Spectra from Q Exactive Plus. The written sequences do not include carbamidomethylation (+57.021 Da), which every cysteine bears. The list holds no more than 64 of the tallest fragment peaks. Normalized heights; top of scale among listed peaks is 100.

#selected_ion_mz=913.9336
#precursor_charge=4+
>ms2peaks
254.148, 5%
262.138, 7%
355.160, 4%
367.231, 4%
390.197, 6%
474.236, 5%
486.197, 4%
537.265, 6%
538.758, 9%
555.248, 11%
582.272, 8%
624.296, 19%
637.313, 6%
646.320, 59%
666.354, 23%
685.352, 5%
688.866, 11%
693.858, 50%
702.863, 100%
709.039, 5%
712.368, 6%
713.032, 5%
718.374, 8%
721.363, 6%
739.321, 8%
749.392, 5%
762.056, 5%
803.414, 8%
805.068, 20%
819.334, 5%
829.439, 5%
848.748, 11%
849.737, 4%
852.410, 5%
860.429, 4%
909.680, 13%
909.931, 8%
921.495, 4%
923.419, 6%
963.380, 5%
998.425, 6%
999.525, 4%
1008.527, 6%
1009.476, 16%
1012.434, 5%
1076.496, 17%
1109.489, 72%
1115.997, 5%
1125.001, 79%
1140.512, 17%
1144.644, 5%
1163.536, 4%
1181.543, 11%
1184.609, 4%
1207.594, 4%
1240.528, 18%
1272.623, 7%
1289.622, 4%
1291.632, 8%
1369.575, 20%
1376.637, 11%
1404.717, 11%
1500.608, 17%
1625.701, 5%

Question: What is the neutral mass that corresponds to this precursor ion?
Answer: Multiplying (m/z − 1.00728) by 4 gives a neutral mass of 3651.705 Da.

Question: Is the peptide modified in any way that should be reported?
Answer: None.

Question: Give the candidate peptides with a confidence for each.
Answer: SLPRPDHGSESKLPGVLASSHMEMPCLDSFQDK
Certainty: confident, 99%

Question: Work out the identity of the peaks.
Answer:
* 254.148 = int. PGV
* 262.138 = y2+
* 367.231 = int. LPGV
* 390.197 = y3+
* 474.236 = b9++
* 486.197 = int. PCLD
* 537.265 = y4+
* 538.758 = b10++
* 555.248 = y9++
* 582.272 = b11++
* 624.296 = y5+
* 637.313 = b12-H2O++
* 646.320 = b12++
* 666.354 = b6+
* 693.858 = b13-H2O++
* 702.863 = b13++
* 718.374 = b21+++
* 739.321 = y6+
* 762.056 = b22+++
* 803.414 = b7+
* 805.068 = b23+++
* 819.334 = y13++
* 829.439 = b16++
* 848.748 = b24+++
* 852.410 = y7+
* 860.429 = b8+
* 909.680 = p-NH3++++
* 909.931 = p-NH3++++ isotope
* 921.495 = b18++
* 998.425 = y17++
* 999.525 = b20-H2O++
* 1008.527 = b20++
* 1012.434 = y8+
* 1076.496 = b10+
* 1109.489 = y9+
* 1115.997 = y20-H2O++
* 1125.001 = y20++
* 1163.536 = b11+
* 1181.543 = y21++
* 1240.528 = y10+
* 1272.623 = b24++
* 1291.632 = b12+
* 1369.575 = y11+
* 1404.717 = b13+
* 1500.608 = y12+

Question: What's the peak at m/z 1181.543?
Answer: It is y21++ at m/z 1181.543: the last 21 residues (LPGVLASSHMEMPCLDSFQDK), charge 2+.

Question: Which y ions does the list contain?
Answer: y2, y3, y4, y5, y6, y7, y8, y9, y10, y11, y12, y13, y17, y20 and y21.

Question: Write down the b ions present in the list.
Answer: b6, b7, b8, b9, b10, b11, b12, b13, b16, b18, b20, b21, b22, b23 and b24.

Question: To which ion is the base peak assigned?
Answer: The m/z 702.863 peak is b13++, meaning the first 13 residues (SLPRPDHGSESKL), charge 2+.